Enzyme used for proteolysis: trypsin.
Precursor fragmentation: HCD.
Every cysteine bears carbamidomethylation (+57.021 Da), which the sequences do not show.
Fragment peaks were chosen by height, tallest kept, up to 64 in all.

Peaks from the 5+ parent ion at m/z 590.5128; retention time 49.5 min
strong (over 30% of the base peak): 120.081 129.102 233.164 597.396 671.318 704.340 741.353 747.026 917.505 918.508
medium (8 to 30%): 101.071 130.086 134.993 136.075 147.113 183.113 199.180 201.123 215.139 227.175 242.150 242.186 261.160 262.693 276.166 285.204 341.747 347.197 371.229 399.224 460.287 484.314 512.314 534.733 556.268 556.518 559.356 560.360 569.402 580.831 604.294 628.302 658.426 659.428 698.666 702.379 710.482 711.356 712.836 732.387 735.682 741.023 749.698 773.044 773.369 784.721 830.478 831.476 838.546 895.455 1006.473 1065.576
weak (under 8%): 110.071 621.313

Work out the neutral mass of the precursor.
2947.528 Da; that is (m/z − 1.00728) times 5.

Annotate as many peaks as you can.
101.071 = imm. Q, 129.102 = y1-H2O, 130.086 = y1-NH3, 136.075 = imm. Y, 147.113 = y1, 242.186 = b2, 371.229 = b3, 484.314 = b4, 569.402 = a5, 597.396 = b5, 604.294 = y5, 628.302 = y15 3+, 671.318 = y16 3+, 704.340 = y17 3+, 710.482 = b6, 732.387 = y6, 747.026 = y18 3+, 784.721 = y19 3+, 838.546 = b7, 895.455 = y7, 1006.473 = y16 2+

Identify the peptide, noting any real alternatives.
LKEILLQVEDERKMAEQYKEQAEK [0.99]
Further peaks fit a co-eluting peptide: LFSGDVVLTAR (2+), giving 261.160 = b2, 460.287 = y4, 559.356 = y5, 658.426 = y6, 830.478 = y8, 917.505 = y9